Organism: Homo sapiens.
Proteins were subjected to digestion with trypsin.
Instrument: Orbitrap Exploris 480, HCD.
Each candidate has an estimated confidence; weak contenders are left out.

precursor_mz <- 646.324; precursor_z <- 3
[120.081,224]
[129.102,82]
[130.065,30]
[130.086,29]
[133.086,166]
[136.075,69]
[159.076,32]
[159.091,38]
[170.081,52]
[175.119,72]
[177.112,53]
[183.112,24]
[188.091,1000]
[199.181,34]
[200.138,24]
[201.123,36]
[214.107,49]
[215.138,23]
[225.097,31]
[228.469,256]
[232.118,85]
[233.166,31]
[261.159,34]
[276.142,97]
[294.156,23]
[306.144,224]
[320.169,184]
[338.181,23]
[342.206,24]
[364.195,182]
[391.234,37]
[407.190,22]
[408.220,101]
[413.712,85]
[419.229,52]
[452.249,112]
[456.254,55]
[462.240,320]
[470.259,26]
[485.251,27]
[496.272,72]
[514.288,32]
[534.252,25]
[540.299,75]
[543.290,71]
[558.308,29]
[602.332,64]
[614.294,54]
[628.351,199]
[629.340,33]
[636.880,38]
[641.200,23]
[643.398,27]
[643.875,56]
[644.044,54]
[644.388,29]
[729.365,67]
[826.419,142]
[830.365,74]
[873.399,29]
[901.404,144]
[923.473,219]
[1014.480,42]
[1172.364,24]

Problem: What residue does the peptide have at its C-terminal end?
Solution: The residue is arginine (R).

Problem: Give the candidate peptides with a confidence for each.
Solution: HSFLESEALPPWSPPSR (0.95)

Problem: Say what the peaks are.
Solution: 120.081 = immonium F, 159.091 = immonium W, 175.119 = y1, 225.097 = b2, 413.712 = y7++, 456.254 = y4, 462.240 = y8++, 485.251 = b4, 543.290 = y5, 614.294 = b5, 729.365 = y6, 826.419 = y7, 830.365 = b7, 901.404 = b8, 923.473 = y8, 1014.480 = b9

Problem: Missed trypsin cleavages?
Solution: No missed cleavages.